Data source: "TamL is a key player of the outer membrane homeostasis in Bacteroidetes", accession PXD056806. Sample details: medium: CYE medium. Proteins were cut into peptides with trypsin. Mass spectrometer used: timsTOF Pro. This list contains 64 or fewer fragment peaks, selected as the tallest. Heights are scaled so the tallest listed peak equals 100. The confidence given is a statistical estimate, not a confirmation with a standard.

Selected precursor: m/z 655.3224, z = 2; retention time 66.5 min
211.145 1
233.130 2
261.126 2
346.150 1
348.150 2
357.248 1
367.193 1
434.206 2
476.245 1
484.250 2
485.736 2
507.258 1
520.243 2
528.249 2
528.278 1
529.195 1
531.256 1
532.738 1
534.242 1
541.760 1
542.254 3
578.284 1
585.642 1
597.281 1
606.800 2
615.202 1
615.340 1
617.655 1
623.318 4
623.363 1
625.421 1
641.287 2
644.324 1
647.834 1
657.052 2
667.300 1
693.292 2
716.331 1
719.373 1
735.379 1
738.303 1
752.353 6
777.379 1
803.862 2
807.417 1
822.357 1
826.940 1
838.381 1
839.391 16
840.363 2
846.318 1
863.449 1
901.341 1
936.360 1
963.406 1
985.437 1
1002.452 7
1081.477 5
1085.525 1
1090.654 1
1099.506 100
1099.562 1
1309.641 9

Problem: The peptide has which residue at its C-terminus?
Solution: Lysine (K).

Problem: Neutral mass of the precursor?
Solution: It comes to 1308.630 Da, via (m/z − 1.00728) × 2.

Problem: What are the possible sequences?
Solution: PIPYSEFNNTK
Probability correct: 0.99
Alternative assignments: nothing close

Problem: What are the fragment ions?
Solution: 476.245 = y(4) | 623.318 = y(5) | 752.353 = y(6) | 839.391 = y(7) | 1002.452 = y(8) | 1099.506 = y(9) | 606.800 = y(10)^2 | 211.145 = b(2) | 822.357 = y(7)-NH3 | 985.437 = y(8)-NH3 | 1309.641 = parent | 233.130 = int(PY-CO) | 261.126 = int(PY)

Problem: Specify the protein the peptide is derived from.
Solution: Starch-binding associating with outer membrane (SAMN05444388_101373, A0A1M5GES7), residues 494 to 504.

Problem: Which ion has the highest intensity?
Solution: m/z 1099.506 is y(9): the last 9 residues (PYSEFNNTK), charge 1+.

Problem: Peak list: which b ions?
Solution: b2.